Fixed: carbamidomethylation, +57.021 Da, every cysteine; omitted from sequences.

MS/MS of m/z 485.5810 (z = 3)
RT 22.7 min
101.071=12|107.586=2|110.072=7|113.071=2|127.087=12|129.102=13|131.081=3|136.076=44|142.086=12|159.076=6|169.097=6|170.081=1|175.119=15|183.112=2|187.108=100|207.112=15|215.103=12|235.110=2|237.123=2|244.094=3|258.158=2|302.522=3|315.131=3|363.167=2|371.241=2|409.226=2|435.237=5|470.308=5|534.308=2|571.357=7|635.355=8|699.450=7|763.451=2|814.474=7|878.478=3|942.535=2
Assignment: DVYAQDKTVIM[Oxidation]R
Estimated confidence: 0.99
Modified residues: oxidation on M11 | Theoretical neutral mass: 1453.7235 Da | Mass error: -1.6 ppm | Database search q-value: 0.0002 | Residues whose order the peaks leave open: D1-V2, Y3-Q5, I10-M11
Fragment annotation:
- immonium Q, 101.071
- immonium Y, 136.076
- y1, 175.119
- a2, 187.108
- b2, 215.103
- int QD, 244.094
- y2-64, 258.158
- int AQD, 315.131
- int YAQ, 363.167
- y3-64, 371.241
- y3, 435.237
- y4-64, 470.308
- y4, 534.308
- y5-64, 571.357
- y5, 635.355
- y6-64, 699.450
- y6, 763.451
- y7-64, 814.474
- y7, 878.478
- y8-64, 942.535

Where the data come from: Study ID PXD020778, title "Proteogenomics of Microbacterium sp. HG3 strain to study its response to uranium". Taxonomy: Microbacterium sp. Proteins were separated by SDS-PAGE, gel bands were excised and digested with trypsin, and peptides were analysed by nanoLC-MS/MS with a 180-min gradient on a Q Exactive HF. Experimental condition: strain: HG3. Digest: trypsin. Spectra were acquired on Q Exactive HF.